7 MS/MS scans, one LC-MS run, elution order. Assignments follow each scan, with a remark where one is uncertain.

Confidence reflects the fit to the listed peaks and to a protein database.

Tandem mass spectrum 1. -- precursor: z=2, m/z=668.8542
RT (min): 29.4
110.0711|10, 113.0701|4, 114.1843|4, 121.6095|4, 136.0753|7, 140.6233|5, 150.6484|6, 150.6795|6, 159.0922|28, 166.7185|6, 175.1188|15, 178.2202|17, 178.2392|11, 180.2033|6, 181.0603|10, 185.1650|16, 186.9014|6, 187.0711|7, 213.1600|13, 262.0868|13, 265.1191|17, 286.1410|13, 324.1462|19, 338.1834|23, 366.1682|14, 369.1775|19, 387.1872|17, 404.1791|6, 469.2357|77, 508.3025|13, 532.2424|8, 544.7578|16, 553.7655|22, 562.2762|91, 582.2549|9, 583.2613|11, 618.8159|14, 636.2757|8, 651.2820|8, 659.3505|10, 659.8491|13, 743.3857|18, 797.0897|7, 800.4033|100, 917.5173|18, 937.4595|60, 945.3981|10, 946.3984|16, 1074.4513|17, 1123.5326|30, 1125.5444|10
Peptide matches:
1. VIWHGSSTHGVR isolated at M+1 [99%]
Explained intensity: 59%; Precursor neutral mass: 1335.694 Da (M+1 peak); Order taken from the database: S6-V11
Annotation: 110.0711 is immonium H | 159.0922 is immonium W | 175.1188 is y1 | 185.1650 is a2 | 213.1600 is b2 | 324.1462 is internal-WH | 469.2357 is y9++ | 553.7655 is y10-NH3++ | 562.2762 is y10++ | 618.8159 is y11++ | 659.3505 is prec-H2O++ | 659.8491 is prec-H2O++ 13C | 743.3857 is y7 | 800.4033 is y8 | 937.4595 is y9 | 1123.5326 is y10

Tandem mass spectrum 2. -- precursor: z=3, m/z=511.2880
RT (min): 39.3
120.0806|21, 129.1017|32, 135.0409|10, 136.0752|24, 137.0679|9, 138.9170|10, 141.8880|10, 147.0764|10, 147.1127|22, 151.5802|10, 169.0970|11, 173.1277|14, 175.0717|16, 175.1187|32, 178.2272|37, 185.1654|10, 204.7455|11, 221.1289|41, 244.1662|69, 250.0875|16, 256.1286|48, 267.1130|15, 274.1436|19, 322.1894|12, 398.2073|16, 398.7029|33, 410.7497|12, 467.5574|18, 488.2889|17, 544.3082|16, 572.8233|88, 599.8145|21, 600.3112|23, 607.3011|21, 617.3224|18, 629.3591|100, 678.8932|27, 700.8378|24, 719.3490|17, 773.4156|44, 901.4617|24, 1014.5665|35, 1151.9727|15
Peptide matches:
1. SSVLGGRPPGEHLPK isolated at M+1 [90%]
Explained intensity: 41%; Precursor neutral mass: 1530.842 Da (M+1 peak); Order taken from the database: G6-L13
Annotation: 129.1017 is y1-H2O | 147.0764 is a2 | 147.1127 is y1 | 175.0717 is b2 | 244.1662 is y2 | 256.1286 is b3-H2O | 274.1436 is b3 | 544.3082 is y10++ | 572.8233 is y11++ | 629.3591 is y12++ | 678.8932 is y13++

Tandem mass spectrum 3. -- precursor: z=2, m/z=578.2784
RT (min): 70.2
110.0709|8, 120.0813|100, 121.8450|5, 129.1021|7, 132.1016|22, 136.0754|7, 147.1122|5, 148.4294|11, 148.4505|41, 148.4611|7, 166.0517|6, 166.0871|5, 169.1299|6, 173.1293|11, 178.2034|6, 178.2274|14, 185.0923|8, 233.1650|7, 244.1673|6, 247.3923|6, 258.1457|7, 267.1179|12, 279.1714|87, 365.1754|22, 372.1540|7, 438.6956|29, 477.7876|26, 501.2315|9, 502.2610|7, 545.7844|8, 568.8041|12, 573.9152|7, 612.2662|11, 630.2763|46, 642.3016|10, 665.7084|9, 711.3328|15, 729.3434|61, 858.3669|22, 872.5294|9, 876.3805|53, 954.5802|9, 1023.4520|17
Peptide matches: not identified
Precursor neutral mass: 1154.542 Da

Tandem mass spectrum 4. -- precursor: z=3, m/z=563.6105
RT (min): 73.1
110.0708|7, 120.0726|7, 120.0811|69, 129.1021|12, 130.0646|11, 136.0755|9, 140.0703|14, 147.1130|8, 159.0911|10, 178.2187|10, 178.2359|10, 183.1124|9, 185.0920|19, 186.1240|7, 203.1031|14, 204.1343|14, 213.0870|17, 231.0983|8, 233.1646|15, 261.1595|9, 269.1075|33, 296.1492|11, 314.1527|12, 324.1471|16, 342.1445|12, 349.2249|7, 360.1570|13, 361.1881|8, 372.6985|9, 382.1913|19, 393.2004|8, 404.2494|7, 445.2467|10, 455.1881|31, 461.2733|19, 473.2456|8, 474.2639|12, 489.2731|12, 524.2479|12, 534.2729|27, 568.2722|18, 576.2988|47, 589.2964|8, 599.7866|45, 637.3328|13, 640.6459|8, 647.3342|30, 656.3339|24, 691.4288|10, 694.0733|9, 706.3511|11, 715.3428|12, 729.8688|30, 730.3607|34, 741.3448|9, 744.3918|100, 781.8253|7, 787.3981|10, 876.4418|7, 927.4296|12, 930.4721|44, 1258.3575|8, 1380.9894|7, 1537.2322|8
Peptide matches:
1. ETFLMHWPAN[+0.9840]GTVGK [99%]
Explained intensity: 69%; Precursor neutral mass: 1687.810 Da; Order taken from the database: E1-T2, T12-V13
Annotation: 110.0708 is immonium H | 120.0811 is immonium F | 129.1021 is y1-H2O | 147.1130 is y1 | 159.0911 is immonium W | 186.1240 is y2-H2O | 203.1031 is a2 | 204.1343 is y2 | 213.0870 is b2-H2O | 231.0983 is b2 | 233.1646 is internal-FL-CO | 261.1595 is internal-FL | 269.1075 is internal-MH | 296.1492 is internal-HW-CO | 324.1471 is internal-HW | 360.1570 is b3-H2O | 372.6985 is y8++ | 382.1913 is internal-LMH | 404.2494 is y4 | 455.1881 is internal-MHW | 461.2733 is y5 | 473.2456 is b4-H2O | 534.2729 is y10++ | 568.2722 is internal-LMHW | 576.2988 is y6 | 599.7866 is y11++ | 647.3342 is y7 | 656.3339 is y12++ | 729.8688 is y13++ | 741.3448 is b6-H2O | 744.3918 is y8 | 927.4296 is b7-H2O | 930.4721 is y9

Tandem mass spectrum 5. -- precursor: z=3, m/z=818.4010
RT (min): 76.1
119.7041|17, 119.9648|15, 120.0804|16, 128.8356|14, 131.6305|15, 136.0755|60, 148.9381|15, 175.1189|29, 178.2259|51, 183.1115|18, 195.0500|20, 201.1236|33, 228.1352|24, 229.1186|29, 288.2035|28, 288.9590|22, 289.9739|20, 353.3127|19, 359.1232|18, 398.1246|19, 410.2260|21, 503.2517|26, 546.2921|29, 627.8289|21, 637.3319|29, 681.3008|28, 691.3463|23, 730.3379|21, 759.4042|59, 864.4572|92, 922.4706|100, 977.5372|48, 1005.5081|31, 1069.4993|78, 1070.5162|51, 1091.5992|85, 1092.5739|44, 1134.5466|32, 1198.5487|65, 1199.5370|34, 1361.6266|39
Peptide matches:
1. LTHGVELNLNYEM[+15.9949]YNDEILR isolated at M+1 [99%]
Explained intensity: 67%; Precursor neutral mass: 2452.181 Da (M+1 peak); Order taken from the database: L1-E6, L7-N8, N15-I18
Annotation: 136.0755 is immonium Y | 175.1189 is y1 | 201.1236 is internal-VE-CO | 228.1352 is internal-LN | 229.1186 is internal-VE | 288.2035 is y2 | 359.1232 is internal-NDE | 546.2921 is b10++ | 627.8289 is b11++ | 637.3319 is b6 | 681.3008 is y10++ | 759.4042 is y6 | 864.4572 is b8 | 922.4706 is y7 | 977.5372 is b9 | 1005.5081 is y8-CH4SO | 1069.4993 is y8 | 1091.5992 is b10 | 1134.5466 is y9-CH4SO | 1198.5487 is y9 | 1361.6266 is y10

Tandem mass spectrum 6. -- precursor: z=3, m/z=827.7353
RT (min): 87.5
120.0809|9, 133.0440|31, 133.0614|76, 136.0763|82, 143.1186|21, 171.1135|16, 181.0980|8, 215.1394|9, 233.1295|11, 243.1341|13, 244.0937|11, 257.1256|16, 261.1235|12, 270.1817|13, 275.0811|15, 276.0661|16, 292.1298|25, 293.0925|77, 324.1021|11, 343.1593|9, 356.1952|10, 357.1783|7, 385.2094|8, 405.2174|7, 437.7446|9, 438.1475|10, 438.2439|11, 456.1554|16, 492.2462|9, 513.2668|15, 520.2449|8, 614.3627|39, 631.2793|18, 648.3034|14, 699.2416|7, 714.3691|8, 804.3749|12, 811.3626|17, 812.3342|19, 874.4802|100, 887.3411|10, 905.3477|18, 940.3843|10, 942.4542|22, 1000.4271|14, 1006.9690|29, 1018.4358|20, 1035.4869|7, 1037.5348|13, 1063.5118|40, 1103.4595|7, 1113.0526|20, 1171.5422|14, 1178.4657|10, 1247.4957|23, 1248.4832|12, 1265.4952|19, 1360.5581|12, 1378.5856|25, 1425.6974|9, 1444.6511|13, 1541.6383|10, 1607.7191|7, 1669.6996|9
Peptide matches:
1. AGQVLEYLC[+57.0215]PSGFYPYPTQIR, carrying a sodium ion in place of a proton (+21.982 Da) at an undetermined site [40%]
2. something else [60%]
Precursor neutral mass: 2480.184 Da
Annotation: 120.0809 is immonium F | 133.0440 is immonium C(cam) | 136.0763 is immonium Y | 257.1256 is b3 | 292.1298 is internal-SGF | 356.1952 is b4 | 437.7446 is y7++ | 438.2439 is y7++ 13C | 492.2462 is internal-QVLE[+21.9819] | 614.3627 is y5 | 874.4802 is y7 | 1006.9690 is y16++ | 1037.5348 is y8 | 1063.5118 is y17++ | 1113.0526 is y18++ | 1425.6974 is y12 | 1444.6511 is b13 | 1607.7191 is b14

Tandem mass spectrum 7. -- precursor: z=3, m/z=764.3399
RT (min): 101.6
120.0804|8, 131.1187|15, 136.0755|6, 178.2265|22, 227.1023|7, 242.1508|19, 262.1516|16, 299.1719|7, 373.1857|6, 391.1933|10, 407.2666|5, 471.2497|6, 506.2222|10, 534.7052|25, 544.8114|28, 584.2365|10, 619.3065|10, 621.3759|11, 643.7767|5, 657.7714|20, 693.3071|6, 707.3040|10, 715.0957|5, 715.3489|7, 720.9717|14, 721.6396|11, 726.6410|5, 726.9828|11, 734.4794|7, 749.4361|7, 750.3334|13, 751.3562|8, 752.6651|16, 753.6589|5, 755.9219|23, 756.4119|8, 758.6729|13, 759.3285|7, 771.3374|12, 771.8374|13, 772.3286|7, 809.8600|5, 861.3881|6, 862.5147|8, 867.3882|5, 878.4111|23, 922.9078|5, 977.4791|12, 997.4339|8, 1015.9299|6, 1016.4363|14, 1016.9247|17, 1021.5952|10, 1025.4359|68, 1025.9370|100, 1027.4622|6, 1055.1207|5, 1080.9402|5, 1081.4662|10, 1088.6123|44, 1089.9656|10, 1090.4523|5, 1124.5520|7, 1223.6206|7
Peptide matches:
1. LQGMENLEDVFVQMLDESR + a calcium ion in place of two protons (+37.947 Da) (site open) [90%]
Precursor neutral mass: 2289.998 Da
Annotation: 120.0804 is immonium F | 242.1508 is b2 | 262.1516 is y2 | 299.1719 is b3 | 373.1857 is y3-H2O | 391.1933 is y3 | 506.2222 is y4 | 619.3065 is y5 | 726.6410 is y18+++ | 758.6729 is prec-NH3+++ | 809.8600 is y13++ | 861.3881 is y7-NH3 | 878.4111 is y7 | 977.4791 is y8 | 1016.4363 is y17-H2O++ | 1016.9247 is y17-NH3++ | 1025.4359 is y17++ | 1025.9370 is y17++ 13C | 1124.5520 is y9 | 1223.6206 is y10

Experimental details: Enzyme: trypsin. Data were collected with HCD fragmentation on Orbitrap Fusion Lumos.